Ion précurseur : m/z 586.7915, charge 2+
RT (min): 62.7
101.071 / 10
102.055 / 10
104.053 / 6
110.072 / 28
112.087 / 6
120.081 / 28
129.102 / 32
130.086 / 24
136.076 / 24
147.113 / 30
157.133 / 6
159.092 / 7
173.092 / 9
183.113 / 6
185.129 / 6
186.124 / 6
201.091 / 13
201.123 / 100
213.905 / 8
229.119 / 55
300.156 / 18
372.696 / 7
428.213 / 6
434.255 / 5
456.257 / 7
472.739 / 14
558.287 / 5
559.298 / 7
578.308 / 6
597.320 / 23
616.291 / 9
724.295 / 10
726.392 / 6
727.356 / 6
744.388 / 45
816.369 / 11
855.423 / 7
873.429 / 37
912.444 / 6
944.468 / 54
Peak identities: y1 = 147.113, y3 = 434.255, y4 = 597.320, y5 = 744.388, y5^2 = 372.696, y6 = 873.429, y7 = 944.468, y7^2 = 472.739, b2 = 229.119, b3 = 300.156, y1-18 = 129.102, y1-17 = 130.086, y5-17 = 727.356, y6-18 = 855.423, y6-18^2 = 428.213, a2 = 201.123, int. LA-28 = 157.133, int. LA = 185.129, immonium E = 102.055, immonium M = 104.053, immonium R-17 = 112.087, immonium F = 120.081, immonium Y = 136.076
Ranked matches:
1) DLAEFYMRK - 99%
Molecular formula: C53H81N13O15S; Error: -1.0 ppm; Explained intensity: 78%; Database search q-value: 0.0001; Species: Mus musculus; Precursor neutral mass: 1171.568 Da; Order not shown by the fragments: D1-L2, M7-R8

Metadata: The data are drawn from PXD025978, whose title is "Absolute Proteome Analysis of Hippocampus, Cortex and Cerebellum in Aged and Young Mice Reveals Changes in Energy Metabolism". This sample is of Mus musculus origin. Conditions of this sample: strain: C57BL/10J; extract: SDS lysate, MED FASP LysC and trypsin digest. Digestion enzyme: trypsin. How were the spectra acquired? On Q Exactive HF, using HCD.